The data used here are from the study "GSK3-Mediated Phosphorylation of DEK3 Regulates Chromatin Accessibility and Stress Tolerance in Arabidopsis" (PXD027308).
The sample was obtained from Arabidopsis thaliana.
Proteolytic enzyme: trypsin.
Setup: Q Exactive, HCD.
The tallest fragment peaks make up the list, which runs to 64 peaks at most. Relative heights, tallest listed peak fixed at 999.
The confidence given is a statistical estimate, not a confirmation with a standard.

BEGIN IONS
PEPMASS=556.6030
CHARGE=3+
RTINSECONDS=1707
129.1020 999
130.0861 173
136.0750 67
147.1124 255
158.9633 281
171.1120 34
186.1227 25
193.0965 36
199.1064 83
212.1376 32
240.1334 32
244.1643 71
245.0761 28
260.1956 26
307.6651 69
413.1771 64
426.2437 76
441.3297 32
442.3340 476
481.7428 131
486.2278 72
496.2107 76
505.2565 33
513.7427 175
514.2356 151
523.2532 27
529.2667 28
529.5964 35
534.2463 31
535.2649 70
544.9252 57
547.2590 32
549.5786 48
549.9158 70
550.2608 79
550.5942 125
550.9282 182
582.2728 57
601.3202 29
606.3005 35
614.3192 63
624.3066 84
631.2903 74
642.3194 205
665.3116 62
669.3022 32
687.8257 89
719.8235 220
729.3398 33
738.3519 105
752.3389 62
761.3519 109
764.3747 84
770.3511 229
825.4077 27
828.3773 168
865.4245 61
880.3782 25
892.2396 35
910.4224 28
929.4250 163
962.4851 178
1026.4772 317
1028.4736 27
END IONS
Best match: KTTSSHPTYEEM(ox)IK (confidence 0.99)
PTMs: oxidation on M12
Theoretical neutral mass: 1666.7872 Da
Precursor error: -0.0 ppm
Bond coverage: 11 of 13
Measured neutral mass: 1666.787 Da
Order not fixed by the main ion series: none
Peak assignments: 129.1020 = y1-H2O+, 1026.4772 = y8+, 147.1124 = y1+, 770.3511 = y13++, 719.8235 = y12++, 642.3194 = b6+, 550.9282 = prec-NH3+++, 962.4851 = y8-CH4SO+, 513.7427 = y8++, 130.0861 = y1-NH3+, 828.3773 = y6+, 929.4250 = y7+, 481.7428 = y8-CH4SO++, 550.5942 = prec-H2O+++, 761.3519 = b13++, 738.3519 = y13-CH4SO++, 687.8257 = y12-CH4SO++, 624.3066 = b6-H2O+, 764.3747 = y6-CH4SO+, 199.1064 = PT internal, 631.2903 = b11++, 535.2649 = prec-CH4SO+++, 136.0750 = imm. Y, 413.1771 = TSSH internal, 614.3192 = a6+, 665.3116 = y5+, 752.3389 = b13-H2O++, 865.4245 = y7-CH4SO+, 582.2728 = y9++, 171.1120 = PT-CO internal, 505.2565 = b5+, 212.1376 = b2-H2O+, 669.3022 = y11++, 601.3202 = y5-CH4SO+, 260.1956 = y2+